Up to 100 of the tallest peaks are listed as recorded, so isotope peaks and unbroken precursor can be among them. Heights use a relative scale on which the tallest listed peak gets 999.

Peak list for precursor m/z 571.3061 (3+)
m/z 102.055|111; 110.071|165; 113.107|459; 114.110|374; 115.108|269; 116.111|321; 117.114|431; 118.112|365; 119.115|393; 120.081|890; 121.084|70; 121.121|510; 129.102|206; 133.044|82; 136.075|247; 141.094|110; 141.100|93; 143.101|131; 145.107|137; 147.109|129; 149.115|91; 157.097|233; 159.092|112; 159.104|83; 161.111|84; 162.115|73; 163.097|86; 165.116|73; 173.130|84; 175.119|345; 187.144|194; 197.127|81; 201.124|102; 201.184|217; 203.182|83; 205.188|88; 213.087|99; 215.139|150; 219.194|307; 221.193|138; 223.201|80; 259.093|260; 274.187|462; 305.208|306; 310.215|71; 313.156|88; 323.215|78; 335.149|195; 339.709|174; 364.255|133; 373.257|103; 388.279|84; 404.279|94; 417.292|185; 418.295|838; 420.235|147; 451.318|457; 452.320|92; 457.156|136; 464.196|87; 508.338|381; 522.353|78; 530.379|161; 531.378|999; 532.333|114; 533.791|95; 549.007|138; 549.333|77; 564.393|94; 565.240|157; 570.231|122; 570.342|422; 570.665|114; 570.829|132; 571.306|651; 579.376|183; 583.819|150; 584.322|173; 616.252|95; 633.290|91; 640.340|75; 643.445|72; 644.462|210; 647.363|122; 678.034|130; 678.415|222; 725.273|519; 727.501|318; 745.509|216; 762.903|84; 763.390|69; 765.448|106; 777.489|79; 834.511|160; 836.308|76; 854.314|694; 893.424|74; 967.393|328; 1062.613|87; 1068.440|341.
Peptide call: [+304.2054]-ILITLEC[+57.0215]TEC[+57.0215]R, very high, 99%
Modifications: an iTRAQ 8-plex tag on the N-terminus, carbamidomethylation on C7 and carbamidomethylation on C10; Formula: C65[13C]7H126N19[15N]O23S2; Monoisotopic mass: 1710.8951 Da; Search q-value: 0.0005; Protein: Large ribosomal subunit protein bL33c (rpl33, A0T0D5); Protein positions: 9-19; Taxon: Phaeodactylum tricornutum; Observed mass: 1710.896 Da; Residues whose order the peaks leave open: none
Peak annotations:
Imm-E: 102.055
reporter ion: 113.107
reporter ion: 114.110
reporter ion: 115.108
reporter ion: 116.111
reporter ion: 117.114
reporter ion: 118.112
reporter ion: 119.115
reporter ion: 121.121
Imm-C(cam): 133.044
y1: 175.119
y2: 335.149
b1: 418.295
y3: 464.196
b2: 531.378
y4: 565.240
prec^3: 571.306
b3: 644.462
y5: 725.273
b4-18: 727.501
b4: 745.509
y6-18: 836.308
y6: 854.314
y7: 967.393
y8: 1068.440

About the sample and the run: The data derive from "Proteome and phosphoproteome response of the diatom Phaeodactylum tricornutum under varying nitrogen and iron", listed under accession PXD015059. Sample source (organism): Phaeodactylum tricornutum. The sample: material: cells. Proteolytic enzyme: trypsin. Which instrument? LTQ Orbitrap Velos.